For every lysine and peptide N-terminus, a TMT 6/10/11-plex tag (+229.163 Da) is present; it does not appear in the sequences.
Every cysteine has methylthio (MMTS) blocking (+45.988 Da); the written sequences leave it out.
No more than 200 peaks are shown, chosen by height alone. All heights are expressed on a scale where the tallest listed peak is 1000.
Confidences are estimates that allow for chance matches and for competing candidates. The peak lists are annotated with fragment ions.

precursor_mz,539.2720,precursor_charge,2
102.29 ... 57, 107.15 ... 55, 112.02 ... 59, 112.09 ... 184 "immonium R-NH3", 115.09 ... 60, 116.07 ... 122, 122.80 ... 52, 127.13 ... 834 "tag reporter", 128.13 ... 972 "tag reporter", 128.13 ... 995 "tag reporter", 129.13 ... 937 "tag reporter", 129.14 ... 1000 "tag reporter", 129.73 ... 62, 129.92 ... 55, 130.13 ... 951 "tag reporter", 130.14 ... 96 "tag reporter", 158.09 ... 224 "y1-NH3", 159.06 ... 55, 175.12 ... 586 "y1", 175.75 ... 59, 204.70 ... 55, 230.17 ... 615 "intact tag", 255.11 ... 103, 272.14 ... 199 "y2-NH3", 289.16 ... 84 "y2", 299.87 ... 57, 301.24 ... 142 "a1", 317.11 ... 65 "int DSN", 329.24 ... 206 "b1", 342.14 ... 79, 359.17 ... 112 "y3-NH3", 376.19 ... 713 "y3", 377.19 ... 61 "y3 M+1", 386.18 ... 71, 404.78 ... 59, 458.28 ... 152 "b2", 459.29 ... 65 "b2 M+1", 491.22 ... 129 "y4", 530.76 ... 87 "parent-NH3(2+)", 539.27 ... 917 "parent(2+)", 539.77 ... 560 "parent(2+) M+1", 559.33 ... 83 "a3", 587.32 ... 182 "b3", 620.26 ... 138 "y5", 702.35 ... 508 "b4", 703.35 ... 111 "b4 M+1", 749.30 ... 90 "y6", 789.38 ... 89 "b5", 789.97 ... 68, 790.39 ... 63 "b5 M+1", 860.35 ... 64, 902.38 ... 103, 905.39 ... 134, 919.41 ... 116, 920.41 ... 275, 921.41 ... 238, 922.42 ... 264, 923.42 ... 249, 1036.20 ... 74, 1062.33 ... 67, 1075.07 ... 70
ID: VEEDSNR
Estimated confidence: very strong
Molecular formula: C40[13C]4H73N12[15N]O18
Theoretical neutral mass: 1076.5301 Da
Share of listed intensity explained: 81%
Protein's organism: Oryctolagus cuniculus
Neutral mass: 1076.529 Da

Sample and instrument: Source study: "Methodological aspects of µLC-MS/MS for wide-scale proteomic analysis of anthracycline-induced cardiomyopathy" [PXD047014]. Material from Oryctolagus cuniculus was analysed. Protease: trypsin. Fragmentation: HCD; instrument: Q Exactive.